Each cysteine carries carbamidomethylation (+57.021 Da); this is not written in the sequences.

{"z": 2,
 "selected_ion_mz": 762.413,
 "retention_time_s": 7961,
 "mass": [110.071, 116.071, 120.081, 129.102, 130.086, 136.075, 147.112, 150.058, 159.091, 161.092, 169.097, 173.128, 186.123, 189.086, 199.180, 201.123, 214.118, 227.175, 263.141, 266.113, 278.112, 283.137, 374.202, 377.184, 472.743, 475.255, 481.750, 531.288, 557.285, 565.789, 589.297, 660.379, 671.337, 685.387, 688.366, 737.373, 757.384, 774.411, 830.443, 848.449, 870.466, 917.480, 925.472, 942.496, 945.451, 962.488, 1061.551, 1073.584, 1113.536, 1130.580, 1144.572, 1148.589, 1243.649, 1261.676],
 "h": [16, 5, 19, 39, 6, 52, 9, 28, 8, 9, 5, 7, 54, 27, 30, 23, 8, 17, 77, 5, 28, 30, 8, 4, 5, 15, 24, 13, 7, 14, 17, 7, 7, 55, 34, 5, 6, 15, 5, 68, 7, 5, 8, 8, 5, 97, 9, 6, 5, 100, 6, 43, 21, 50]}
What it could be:
#1 STGKPTLYNVSLIM, 99%
PTMs: none; Bonds covered: 9 of 13; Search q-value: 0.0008; Measured neutral mass: 1522.811 Da; Termini: one end was not made by the enzyme
Assignments: y1 at 150.058, y2 at 263.141, b2 at 189.086, b4 at 374.202, b7 at 685.387, b8 at 848.449, b9 at 962.488, b9(2+) at 481.750, b10 at 1061.551, b10(2+) at 531.288, b11 at 1148.589, b12 at 1261.676, b8-H2O at 830.443, b9-H2O(2+) at 472.743, b11-H2O at 1130.580, b11-H2O(2+) at 565.789, a2 at 161.092, int SL-CO at 173.128, int GK at 186.123, int LI-CO at 199.180, int SL at 201.123, int NV at 214.118, int LI at 227.175, int YN at 278.112, int PTLY at 475.255, int PTLYN at 589.297, int PTLYNV at 688.366, imm Y at 136.075

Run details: Protein cleavage by trypsin. Spectrometer: Q Exactive Plus.